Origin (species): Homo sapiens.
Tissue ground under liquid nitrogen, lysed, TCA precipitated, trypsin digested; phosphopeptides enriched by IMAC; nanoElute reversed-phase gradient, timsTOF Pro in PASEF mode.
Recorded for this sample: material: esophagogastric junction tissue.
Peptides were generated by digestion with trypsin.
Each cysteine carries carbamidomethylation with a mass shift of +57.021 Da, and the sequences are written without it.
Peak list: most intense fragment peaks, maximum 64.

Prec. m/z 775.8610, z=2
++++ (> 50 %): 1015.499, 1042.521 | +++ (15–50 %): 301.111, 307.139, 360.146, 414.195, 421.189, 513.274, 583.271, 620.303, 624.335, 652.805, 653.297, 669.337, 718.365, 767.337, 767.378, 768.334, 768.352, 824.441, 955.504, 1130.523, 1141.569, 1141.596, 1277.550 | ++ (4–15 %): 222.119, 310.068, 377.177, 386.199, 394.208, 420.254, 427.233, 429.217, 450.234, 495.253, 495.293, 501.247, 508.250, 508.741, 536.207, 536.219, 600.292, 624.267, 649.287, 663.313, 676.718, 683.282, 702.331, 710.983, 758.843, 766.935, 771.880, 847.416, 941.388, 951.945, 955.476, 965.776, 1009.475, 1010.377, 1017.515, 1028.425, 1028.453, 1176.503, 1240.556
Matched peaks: 718.365 is y7 | 847.416 is y8 +E | 1015.499 is y10 +PA | 508.250 is y10(2+) | 1130.523 is y11 +D | 702.331 is y13(2+) +CL | 421.189 is b3 +FCL | 536.219 is b4 +D | 767.337 is precursor-17(2+)
Peptide candidates:
* FCLDPAEGENSIAK, probability 90%
PTMs: only the fixed ones; Formula: C66H103N17O24S; Calculated mass: 1549.7083 Da; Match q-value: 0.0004; Taxon: Homo sapiens; Observed mass: 1549.707 Da; Order taken from the database: C2-L3, P5-A6, G8-K14